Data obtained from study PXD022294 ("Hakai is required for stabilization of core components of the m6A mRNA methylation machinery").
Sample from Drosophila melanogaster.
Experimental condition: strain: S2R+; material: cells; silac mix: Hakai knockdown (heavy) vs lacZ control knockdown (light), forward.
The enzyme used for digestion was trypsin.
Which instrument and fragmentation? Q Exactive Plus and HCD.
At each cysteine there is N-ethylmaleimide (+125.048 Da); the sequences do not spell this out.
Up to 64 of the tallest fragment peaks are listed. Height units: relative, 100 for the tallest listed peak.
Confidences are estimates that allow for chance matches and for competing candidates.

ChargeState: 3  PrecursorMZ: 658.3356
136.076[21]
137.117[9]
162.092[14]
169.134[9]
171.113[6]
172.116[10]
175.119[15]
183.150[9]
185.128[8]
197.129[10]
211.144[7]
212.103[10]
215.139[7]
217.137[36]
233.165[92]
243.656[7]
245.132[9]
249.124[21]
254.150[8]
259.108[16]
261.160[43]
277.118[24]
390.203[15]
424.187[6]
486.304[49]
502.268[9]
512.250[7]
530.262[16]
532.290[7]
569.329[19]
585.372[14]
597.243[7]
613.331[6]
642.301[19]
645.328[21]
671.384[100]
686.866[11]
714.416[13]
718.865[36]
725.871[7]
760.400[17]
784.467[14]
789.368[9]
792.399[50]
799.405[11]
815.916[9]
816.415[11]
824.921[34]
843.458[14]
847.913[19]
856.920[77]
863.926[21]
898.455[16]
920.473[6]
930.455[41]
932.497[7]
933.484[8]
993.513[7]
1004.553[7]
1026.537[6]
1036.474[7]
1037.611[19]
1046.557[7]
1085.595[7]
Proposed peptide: IFEFFGM[Oxidation]NKEEVPTIR, 0.99
PTMs: oxidation on M7
Elemental formula: C91H137N21O26S
Calculated monoisotopic mass: 1971.9764 Da
Precursor mass error: +4.3 ppm
Intensity explained: 59%
Cleavages seen: 11 of 15
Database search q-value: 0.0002
Source protein: Protein disulfide-isomerase (Pdi, P54399)
Position in protein: 301-316
Identified fragments: 169.134 is VP-CO internal; 175.119 is y1; 197.129 is VP internal; 215.139 is TI internal; 233.165 is a2; 243.656 is y4++; 249.124 is FE-CO internal; 259.108 is FE-H2O internal; 261.160 is b2; 277.118 is FE internal; 390.203 is b3; 424.187 is FEF internal; 486.304 is y4; 585.372 is y5; 613.331 is y11-CH4SO++; 645.328 is y11++; 686.866 is y12-CH4SO++; 714.416 is y6; 718.865 is y12++; 760.400 is y13-CH4SO++; 792.399 is y13++; 824.921 is y14-CH4SO++; 843.458 is y7; 847.913 is y14-H2O++; 856.920 is y14++; 898.455 is y15-CH4SO++; 930.455 is y15++; 1085.595 is y9